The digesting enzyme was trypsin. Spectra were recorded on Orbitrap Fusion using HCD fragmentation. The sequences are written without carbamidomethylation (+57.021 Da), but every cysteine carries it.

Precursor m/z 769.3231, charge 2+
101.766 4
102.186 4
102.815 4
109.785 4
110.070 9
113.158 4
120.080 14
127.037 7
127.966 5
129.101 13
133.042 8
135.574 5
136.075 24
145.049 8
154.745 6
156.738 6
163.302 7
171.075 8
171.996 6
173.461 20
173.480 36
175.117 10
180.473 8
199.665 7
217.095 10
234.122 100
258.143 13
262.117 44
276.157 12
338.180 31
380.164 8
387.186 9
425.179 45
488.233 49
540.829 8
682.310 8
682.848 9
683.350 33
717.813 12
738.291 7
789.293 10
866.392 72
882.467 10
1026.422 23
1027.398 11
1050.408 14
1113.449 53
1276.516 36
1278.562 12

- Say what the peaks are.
    276.157 y2+
  488.233 y4+
  682.310 y6+
  866.392 y8+
  1026.422 y9+
  1113.449 y10+
  1276.516 y11+
  262.117 b2+
  425.179 b3+
  1050.408 b9+
  129.101 y1-H2O+
  258.143 y2-H2O+
  234.122 a2+
  110.070 immonium H
  120.080 immonium F
  133.042 immonium C(cam)
  136.075 immonium Y

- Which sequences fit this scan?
  NFYSCPSGHPDEK
Confidence: firm

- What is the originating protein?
  Zinc finger ZPR1 (ROHU_029909, A0A498LUF5), residues 25 to 37; the same sequence is also encoded elsewhere (other genes: 1).

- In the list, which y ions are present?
  y2, y4, y6, y8, y9, y10 and y11.

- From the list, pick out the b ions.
  b2, b3 and b9.